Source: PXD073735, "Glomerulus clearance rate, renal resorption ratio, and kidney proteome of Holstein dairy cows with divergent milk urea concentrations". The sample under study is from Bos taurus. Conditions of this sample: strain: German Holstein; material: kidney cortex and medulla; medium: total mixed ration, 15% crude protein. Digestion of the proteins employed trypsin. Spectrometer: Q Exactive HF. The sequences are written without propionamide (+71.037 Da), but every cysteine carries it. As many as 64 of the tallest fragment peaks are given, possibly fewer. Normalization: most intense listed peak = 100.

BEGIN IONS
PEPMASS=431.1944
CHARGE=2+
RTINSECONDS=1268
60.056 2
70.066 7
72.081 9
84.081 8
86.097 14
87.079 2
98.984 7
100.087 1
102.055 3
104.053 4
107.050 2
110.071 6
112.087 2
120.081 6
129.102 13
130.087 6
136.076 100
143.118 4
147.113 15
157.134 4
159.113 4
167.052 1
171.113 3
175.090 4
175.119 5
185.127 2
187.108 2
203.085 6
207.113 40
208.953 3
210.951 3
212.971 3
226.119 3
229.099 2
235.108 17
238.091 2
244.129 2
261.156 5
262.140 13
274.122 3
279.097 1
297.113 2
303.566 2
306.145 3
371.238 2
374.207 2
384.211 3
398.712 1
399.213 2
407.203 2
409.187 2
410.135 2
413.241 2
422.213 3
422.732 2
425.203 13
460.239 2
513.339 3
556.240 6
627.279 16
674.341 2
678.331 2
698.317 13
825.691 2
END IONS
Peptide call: YAAMYDK (almost certain)
Modifications: none
Matched intensity: 67%
Bond coverage: 6 of 6
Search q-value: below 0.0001
Species: Bos taurus
Neutral mass: 860.374 Da
Peak annotations:
  84.081 K-NH3 immonium
  104.053 M immonium
  129.102 y1-H2O
  130.087 y1-NH3
  136.076 Y immonium
  147.113 y1
  175.090 int(AM-CO)
  203.085 int(AM)
  207.113 a2
  235.108 b2
  244.129 y2-H2O
  262.140 y2
  274.122 int(AAM)
  279.097 int(YD)
  306.145 b3
  410.135 int(MYD)
  425.203 y3
  556.240 y4
  627.279 y5
  698.317 y6